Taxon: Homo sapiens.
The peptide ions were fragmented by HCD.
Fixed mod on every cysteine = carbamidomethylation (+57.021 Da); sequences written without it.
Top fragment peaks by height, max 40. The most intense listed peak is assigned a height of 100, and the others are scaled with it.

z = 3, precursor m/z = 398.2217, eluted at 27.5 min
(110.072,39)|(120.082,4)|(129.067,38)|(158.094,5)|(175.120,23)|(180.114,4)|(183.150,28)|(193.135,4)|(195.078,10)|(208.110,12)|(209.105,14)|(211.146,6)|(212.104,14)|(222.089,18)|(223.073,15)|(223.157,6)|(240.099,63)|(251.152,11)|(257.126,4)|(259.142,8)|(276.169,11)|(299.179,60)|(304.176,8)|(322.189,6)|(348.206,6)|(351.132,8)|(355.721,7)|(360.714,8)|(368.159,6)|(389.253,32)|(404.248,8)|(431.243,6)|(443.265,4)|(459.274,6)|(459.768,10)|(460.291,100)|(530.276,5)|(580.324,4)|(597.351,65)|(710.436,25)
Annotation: 175.120 y1+ | 276.169 y2+ | 389.253 y3+ | 460.291 y4+ | 597.351 y5+ | 299.179 y5++ | 710.436 y6+ | 355.721 y6++ | 404.248 y7++ | 158.094 y1-NH3+ | 259.142 y2-NH3+ | 443.265 y4-NH3+ | 580.324 y5-NH3+ | 459.274 y8-H2O++ | 459.768 y8-NH3++ | 240.099 b2-H2O+ | 368.159 b3-H2O+ | 183.150 PL-CO internal | 209.105 HA internal | 211.146 PL internal | 223.157 LH-CO internal | 251.152 LH internal | 257.126 QQ internal | 322.189 LHA internal | 348.206 PLH internal | 110.072 imm. H
Peptide: EQQPLHALTR, 0.99
Modifications: none
Elemental formula: C51H85N17O16
Theoretical neutral mass: 1191.6360 Da
Explained intensity: 79%
Organism: Homo sapiens